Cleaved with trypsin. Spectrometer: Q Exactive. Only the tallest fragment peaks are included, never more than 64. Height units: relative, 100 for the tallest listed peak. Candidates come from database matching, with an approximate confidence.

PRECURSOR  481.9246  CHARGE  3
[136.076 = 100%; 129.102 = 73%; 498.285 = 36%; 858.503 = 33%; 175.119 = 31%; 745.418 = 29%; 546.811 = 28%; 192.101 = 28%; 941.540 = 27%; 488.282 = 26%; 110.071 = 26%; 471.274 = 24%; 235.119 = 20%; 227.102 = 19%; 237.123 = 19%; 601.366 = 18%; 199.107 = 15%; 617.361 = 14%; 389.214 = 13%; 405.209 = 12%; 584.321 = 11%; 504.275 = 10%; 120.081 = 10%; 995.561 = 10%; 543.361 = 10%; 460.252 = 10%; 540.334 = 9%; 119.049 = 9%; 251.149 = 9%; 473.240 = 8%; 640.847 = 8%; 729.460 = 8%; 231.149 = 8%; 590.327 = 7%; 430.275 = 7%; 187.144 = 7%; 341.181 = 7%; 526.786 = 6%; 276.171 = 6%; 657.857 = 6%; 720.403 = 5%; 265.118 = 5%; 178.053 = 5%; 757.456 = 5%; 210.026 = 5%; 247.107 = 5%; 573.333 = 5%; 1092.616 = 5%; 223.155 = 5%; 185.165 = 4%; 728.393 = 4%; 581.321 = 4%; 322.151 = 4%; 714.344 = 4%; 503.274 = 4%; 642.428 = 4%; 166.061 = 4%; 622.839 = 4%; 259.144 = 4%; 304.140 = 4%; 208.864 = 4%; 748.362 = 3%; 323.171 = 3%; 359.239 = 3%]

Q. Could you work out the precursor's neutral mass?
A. It comes to 1442.752 Da, via (m/z − 1.00728) × 3.

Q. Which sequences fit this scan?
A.
- YTSPHLQLVTER, probability 0.99

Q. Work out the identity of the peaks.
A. 175.119 [y1] | 405.209 [y3] | 504.275 [y4] | 617.361 [y5] | 745.418 [y6] | 858.503 [y7] | 995.561 [y8] | 498.285 [y8²⁺] | 1092.616 [y9] | 546.811 [y9²⁺] | 590.327 [y10²⁺] | 640.847 [y11²⁺] | 265.118 [b2] | 728.393 [y6-NH3] | 581.321 [y10-H2O²⁺] | 247.107 [b2-H2O] | 237.123 [a2] | 223.155 [HL-CO internal] | 235.119 [PH internal] | 251.149 [HL internal] | 304.140 [SPH-H2O internal] | 322.151 [SPH internal] | 110.071 [immonium H] | 136.076 [immonium Y]
Looks chimeric with: KFPEPDKLVVDR, charge 3, m/z 481.61; its peaks: 276.171 [b2] | 389.214 [y3] | 488.282 [y4] | 601.366 [y5] | 714.344 [b6] | 729.460 [y6] | 941.540 [y8]